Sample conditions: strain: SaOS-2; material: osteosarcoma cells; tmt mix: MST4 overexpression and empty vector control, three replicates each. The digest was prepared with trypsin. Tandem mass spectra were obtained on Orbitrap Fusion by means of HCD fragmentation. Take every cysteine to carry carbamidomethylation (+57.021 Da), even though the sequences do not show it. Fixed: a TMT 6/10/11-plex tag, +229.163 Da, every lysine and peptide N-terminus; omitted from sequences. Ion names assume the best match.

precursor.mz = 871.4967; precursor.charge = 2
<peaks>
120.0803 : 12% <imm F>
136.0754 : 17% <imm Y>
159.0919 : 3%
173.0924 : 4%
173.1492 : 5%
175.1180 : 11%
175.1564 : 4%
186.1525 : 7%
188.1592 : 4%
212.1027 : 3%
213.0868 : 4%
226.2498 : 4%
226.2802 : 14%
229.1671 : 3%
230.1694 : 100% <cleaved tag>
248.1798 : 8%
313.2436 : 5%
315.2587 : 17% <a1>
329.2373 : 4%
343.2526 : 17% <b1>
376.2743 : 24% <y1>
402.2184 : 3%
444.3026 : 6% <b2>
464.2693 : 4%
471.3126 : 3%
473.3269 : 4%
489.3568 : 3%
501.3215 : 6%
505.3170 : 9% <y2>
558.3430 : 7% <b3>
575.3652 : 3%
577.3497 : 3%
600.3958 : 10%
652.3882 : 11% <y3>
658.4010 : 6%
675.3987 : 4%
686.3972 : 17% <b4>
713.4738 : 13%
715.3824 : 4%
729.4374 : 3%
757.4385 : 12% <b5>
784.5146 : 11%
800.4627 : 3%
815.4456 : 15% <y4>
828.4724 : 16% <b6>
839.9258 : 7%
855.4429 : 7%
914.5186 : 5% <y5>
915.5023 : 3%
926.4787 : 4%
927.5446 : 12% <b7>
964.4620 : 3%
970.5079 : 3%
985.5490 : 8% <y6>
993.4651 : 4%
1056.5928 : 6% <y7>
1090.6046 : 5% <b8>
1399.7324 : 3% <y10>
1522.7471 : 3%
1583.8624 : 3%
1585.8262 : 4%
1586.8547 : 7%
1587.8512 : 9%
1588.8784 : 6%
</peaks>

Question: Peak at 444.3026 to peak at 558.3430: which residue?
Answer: Difference 114.0404, in line with asparagine (N) (residue mass 114.0429).

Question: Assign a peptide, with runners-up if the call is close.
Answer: ITNQAAVYFEK (confident, 99%)

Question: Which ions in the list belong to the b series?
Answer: b1, b2, b3, b4, b5, b6, b7 and b8.

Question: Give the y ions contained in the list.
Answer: y1, y2, y3, y4, y5, y6, y7 and y10.

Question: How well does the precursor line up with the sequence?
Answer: From the calculated m/z, 871.4981, an error of -1.6 ppm follows.